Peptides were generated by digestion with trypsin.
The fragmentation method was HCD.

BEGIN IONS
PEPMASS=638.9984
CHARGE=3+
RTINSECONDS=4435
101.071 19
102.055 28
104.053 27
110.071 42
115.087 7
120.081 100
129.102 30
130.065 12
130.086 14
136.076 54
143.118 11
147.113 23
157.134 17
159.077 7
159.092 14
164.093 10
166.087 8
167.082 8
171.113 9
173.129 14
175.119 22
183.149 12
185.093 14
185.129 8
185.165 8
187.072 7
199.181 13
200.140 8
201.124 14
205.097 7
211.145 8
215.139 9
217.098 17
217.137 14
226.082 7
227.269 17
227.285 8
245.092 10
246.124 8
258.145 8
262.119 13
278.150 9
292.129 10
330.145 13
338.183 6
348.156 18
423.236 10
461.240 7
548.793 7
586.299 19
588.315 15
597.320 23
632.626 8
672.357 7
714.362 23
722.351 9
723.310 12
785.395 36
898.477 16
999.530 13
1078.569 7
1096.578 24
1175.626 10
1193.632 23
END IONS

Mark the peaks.
175.119 is y1 +R, 423.236 is y3 +FT, 586.299 is y4 +Y, 714.362 is y5 +Q, 785.395 is y6 +A, 898.477 is y7 +L, 999.530 is y8 +T, 1096.578 is y9 +P, 548.793 is y9^2, 1193.632 is y10 +P, 597.320 is y10^2, 262.119 is b2 +FN, 722.351 is b6, 1078.569 is y9-H2O, 1175.626 is y10-H2O, 588.315 is y10-H2O^2, 245.092 is b2-NH3, 157.134 is internal LA-CO, 167.082 is internal PS-H2O, 183.149 is internal LP-CO, 185.093 is internal PS, 185.129 is internal LA, 211.145 is internal LP, 215.139 is internal TL, 292.129 is internal QY, 330.145 is internal PSY-H2O, 348.156 is internal PSY, 461.240 is internal PSYL, 101.071 is immonium Q, 120.081 is immonium F, 136.076 is immonium Y

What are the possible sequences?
{"FNPSYLPPTLAQYFTR": "firm"}

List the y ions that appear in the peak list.
y1, y3, y4, y5, y6, y7, y8, y9 and y10.